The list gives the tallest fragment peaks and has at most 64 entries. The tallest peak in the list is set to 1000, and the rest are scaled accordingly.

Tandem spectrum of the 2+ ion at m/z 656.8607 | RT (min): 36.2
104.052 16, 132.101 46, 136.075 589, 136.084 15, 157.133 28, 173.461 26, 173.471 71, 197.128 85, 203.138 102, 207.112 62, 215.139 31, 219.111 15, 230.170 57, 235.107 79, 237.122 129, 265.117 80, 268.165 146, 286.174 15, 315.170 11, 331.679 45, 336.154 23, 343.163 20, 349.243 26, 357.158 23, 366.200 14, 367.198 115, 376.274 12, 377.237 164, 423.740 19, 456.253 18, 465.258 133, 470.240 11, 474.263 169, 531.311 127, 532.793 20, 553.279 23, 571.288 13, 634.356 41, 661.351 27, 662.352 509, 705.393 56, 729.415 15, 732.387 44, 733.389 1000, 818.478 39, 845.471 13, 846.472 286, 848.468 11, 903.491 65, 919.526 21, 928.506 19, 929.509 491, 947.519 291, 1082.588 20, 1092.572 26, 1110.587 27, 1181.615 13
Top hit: (tmt)-FPGMAITYAL 0.99
Modified residues: a TMT 6/10/11-plex tag on the N-terminus
Calculated monoisotopic mass: 1311.7100 Da
Matched intensity: 83%
Bonds covered: 8 of 9
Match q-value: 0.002
Protein: fumarate reductase (NADH) (CTHT_0054940, G0SBV6)
Protein positions: 130-139
Taxon: Chaetomium thermophilum
Precursor neutral mass: 1311.707 Da
Cleavage: one end was not made by the enzyme
Peak assignments: imm M = 104.052, y(1) = 132.101, imm Y = 136.075, int IT-18 = 197.128, y(2) = 203.138, int YA-28 = 207.112, int IT = 215.139, tag ion = 230.170, int YA = 235.107, int TY-28 = 237.122, int TY = 265.117, int AIT-18 = 268.165, int AIT = 286.174, int TYA = 336.154, a(1) = 349.243, int PGMA = 357.158, y(3) = 366.200, b(1) = 377.237, int PGMAI = 470.240, b(3) = 531.311, int PGMAIT = 571.288, a(4) = 634.356, b(4) = 662.352, a(5) = 705.393, b(5) = 733.389, a(6) = 818.478, b(6) = 846.472, a(7) = 919.526, b(7)-18 = 929.509, b(7) = 947.519, a(8) = 1082.588, b(8)-18 = 1092.572, b(8) = 1110.587, b(9) = 1181.615

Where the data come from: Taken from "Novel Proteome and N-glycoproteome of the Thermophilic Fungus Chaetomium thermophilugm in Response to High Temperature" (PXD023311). The sample is from Thermochaetoides thermophila. Conditions of this sample: strain: CGMCC 3.17990; material: mycelium; medium: CCM medium; time: 3 days growth; temperature: 30, 50 and 55 °C mixed in one TMT set; fraction: 7. Digestion was done with trypsin. Note that the data were acquired on Q Exactive Plus with HCD fragmentation.